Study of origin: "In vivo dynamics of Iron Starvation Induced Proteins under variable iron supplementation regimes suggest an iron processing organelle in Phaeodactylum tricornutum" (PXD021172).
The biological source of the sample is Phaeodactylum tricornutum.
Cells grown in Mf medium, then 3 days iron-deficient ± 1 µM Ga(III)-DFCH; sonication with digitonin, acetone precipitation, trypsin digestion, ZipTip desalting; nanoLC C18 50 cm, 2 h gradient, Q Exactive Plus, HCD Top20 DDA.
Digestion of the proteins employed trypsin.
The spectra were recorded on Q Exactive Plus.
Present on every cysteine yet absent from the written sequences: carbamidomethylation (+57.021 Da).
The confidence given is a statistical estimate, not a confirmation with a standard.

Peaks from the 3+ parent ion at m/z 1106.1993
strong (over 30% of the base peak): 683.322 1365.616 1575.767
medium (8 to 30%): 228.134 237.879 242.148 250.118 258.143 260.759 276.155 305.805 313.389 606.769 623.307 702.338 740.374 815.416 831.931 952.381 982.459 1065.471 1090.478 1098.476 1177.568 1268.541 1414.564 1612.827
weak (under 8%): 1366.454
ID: NYQTDGCILFSDILTPLPGIGCEFTIDEK
Certainty: possible, 60%
Observed mass: 3315.576 Da
Peak identities: {"228.134": "internal GIG", "250.118": "a2", "258.143": "y2-H2O", "276.155": "y2", "683.322": "y12++", "952.381": "b8", "1065.471": "b9", "1098.476": "y9", "1575.767": "y14"}